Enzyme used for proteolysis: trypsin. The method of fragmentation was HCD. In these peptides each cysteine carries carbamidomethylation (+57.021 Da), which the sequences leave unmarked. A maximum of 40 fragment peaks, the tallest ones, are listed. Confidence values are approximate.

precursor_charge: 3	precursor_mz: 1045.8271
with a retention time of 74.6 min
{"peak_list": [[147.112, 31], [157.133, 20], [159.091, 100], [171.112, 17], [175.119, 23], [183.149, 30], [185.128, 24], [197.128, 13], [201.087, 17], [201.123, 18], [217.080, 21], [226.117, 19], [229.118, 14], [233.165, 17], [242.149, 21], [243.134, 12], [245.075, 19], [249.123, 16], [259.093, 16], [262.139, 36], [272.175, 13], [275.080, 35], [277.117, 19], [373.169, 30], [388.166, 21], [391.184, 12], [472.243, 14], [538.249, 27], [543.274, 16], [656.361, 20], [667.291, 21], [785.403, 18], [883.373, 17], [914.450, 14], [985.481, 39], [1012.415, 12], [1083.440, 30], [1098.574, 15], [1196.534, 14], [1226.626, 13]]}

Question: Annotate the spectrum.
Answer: [(147.112, "y1"), (262.139, "y2"), (391.184, "y3"), (538.249, "y4"), (667.291, "y5"), (883.373, "y7"), (1012.415, "y8"), (1083.440, "y9"), (1196.534, "y10"), (472.243, "b4"), (543.274, "b5"), (656.361, "b6"), (785.403, "b7"), (914.450, "b8"), (985.481, "b9"), (1098.574, "b10"), (1226.626, "b11"), (373.169, "y3-H2O"), (157.133, "int(AI-CO)"), (185.128, "int(AI)"), (201.087, "int(EA)"), (201.123, "int(VE-CO)"), (217.080, "int(TD)"), (229.118, "int(VE)"), (242.149, "int(IQ)"), (243.134, "int(IE)"), (245.075, "int(ED)"), (249.123, "int(EF-CO)"), (259.093, "int(EE)"), (277.117, "int(EF)"), (159.091, "immonium W")]

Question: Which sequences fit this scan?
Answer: KVEDAIEEAIQWLDGNQLAETDEFEDK
P(correct): 0.99

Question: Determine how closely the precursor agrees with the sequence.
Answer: Since the calculated m/z is 1045.8262, the error works out to +0.9 ppm.

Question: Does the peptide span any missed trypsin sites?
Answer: The peptide has 1, after K1.

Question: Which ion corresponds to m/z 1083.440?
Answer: The ion y9 accounts for m/z 1083.440: the last 9 residues (AETDEFEDK), charge 1+.